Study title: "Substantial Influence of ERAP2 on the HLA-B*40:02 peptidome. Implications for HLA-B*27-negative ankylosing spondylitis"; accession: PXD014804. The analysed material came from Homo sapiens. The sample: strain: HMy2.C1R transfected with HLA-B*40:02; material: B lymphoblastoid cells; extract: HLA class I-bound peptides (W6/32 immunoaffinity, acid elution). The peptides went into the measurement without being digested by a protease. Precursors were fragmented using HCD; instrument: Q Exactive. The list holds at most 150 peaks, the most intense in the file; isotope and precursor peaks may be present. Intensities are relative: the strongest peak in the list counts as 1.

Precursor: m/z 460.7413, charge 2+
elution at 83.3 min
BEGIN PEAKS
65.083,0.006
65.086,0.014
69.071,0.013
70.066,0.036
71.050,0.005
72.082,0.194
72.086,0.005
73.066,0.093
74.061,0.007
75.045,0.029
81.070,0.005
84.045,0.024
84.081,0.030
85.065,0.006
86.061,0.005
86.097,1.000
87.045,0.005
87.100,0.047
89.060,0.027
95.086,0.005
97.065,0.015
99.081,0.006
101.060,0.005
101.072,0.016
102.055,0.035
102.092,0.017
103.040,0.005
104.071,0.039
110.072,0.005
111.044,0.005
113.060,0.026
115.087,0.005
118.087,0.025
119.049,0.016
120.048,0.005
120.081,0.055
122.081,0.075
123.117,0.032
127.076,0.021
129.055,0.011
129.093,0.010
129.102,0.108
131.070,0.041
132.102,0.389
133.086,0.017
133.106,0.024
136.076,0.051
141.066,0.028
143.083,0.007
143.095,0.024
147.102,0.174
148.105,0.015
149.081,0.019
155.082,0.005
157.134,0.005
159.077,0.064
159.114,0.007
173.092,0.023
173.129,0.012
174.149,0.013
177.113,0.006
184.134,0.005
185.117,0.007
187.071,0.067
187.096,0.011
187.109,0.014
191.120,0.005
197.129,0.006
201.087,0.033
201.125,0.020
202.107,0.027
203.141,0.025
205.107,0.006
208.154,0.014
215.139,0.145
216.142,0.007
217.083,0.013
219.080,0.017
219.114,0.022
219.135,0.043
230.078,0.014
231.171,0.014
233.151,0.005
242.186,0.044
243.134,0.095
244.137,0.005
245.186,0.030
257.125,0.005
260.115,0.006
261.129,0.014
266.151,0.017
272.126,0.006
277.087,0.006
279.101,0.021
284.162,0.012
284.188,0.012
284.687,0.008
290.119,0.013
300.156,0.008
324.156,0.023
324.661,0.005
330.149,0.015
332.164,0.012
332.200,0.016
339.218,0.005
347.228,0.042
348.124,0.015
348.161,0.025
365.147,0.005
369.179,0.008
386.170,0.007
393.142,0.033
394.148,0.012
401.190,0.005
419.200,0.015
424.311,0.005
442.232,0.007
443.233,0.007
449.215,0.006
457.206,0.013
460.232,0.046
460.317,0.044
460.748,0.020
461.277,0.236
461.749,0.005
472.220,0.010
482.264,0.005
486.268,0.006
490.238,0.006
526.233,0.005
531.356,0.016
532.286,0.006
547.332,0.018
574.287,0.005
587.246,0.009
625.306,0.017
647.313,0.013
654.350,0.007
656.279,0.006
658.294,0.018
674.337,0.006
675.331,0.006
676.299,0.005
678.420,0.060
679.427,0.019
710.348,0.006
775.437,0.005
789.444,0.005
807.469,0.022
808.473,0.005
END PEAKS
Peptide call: TVMAGELSL 45%; GELSLM[+15.9949]AAL 15%
The fragments do not clearly separate these candidates.
Neutral mass: 919.468 Da
Marked peaks (best match): 132.102 y1+; 219.135 y2+; 201.125 b2+; 332.164 b3+; 74.061 a1+; 173.129 a2+; 159.077 internal-GE-CO; 187.071 internal-GE; 215.139 internal-EL-CO; 243.134 internal-EL; 300.156 internal-GEL; 72.082 immonium V; 84.045 immonium E-H2O; 86.097 immonium L/I; 102.055 immonium E; 87.100 immonium L/I M+1; 133.106 y1+ M+1; 216.142 internal-EL-CO M+1; 244.137 internal-EL M+1